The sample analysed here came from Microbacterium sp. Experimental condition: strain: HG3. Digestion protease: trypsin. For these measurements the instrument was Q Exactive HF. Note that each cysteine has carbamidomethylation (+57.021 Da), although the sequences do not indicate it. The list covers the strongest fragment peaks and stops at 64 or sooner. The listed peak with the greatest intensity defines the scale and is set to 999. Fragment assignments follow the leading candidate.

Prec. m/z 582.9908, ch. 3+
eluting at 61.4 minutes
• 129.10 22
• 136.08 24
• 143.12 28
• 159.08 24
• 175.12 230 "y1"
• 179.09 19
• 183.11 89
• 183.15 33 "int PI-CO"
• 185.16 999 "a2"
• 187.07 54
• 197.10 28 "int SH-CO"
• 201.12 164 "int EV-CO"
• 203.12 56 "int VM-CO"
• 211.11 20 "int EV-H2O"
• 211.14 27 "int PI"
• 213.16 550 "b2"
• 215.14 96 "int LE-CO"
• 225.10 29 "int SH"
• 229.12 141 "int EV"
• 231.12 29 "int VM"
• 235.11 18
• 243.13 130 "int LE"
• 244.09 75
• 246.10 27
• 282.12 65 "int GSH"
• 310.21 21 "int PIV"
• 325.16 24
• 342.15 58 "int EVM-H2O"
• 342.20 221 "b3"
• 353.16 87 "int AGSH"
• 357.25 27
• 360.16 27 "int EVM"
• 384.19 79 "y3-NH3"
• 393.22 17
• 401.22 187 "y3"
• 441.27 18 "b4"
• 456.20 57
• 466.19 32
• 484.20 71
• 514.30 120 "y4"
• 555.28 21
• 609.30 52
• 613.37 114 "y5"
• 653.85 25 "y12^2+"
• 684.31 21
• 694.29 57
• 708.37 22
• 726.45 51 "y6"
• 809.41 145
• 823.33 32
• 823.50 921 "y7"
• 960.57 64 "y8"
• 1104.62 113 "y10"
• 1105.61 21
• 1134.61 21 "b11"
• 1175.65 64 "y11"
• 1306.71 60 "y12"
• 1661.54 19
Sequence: VLEVMAGSHPIVLPER
Confidence: confident
Elemental formula: C78H131N21O22S | Bonds covered: 12 of 15 | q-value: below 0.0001
Likely interfering peptide: DAGITVTDFAR, charge 2, m/z 583.30; its peaks: b2 187.07, b3 244.09, y3 393.22, y5 609.30, y6 708.37, y7 809.41